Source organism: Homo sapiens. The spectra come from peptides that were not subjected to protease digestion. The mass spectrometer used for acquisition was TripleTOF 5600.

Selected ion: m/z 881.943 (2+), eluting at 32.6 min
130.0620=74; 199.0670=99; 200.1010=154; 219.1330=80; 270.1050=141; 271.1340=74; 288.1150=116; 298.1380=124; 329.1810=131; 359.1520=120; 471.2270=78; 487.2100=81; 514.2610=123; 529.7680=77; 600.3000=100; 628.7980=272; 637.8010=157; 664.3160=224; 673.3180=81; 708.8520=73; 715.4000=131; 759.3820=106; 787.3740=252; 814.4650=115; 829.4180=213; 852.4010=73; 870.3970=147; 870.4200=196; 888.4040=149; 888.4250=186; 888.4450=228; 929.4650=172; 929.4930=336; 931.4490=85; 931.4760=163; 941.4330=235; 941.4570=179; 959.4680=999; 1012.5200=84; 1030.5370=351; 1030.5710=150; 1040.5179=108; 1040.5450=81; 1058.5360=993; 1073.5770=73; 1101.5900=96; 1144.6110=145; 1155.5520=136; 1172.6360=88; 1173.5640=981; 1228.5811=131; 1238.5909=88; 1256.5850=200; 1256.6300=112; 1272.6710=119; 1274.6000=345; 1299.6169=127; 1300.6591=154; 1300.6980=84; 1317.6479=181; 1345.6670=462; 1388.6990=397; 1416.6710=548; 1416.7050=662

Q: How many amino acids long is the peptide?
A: Residues: 16.

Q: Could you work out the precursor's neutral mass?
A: 1761.871 Da, from (m/z − 1.00728) × 2.

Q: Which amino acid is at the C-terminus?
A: Serine [S].

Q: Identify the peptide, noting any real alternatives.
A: EDLRSWTAVDTAAQIS 0.99

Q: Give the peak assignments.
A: 200.1010 int AQ; 219.1330 y2+; 270.1050 int DTA-H2O; 288.1150 int DTA; 329.1810 y3-H2O+; 359.1520 int DTAA; 471.2270 b8-H2O++; 514.2610 b4+; 529.7680 b9++; 628.7980 b11-H2O++; 637.8010 b11++; 664.3160 b12-H2O++; 673.3180 b12++; 708.8520 b13++; 759.3820 a6+; 787.3740 b6+; 829.4180 b15++; 870.4200 b7-H2O+; 888.4250 b7+; 931.4760 a8+; 941.4570 b8-H2O+; 959.4680 b8+; 1030.5370 a9+; 1040.5179 b9-H2O+; 1058.5360 b9+; 1155.5520 b10-H2O+; 1173.5640 b10+; 1256.5850 b11-H2O+; 1274.6000 b11+; 1317.6479 a12+; 1345.6670 b12+; 1388.6990 y13-NH3+; 1416.6710 b13+

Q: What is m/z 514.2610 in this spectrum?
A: m/z 514.2610 corresponds to b4+, i.e. the first 4 residues (EDLR), charge 1+.

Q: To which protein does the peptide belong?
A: HLA class I histocompatibility antigen, alpha chain E (HLA-E, P13747), residues 149 to 164.

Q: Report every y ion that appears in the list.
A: y2.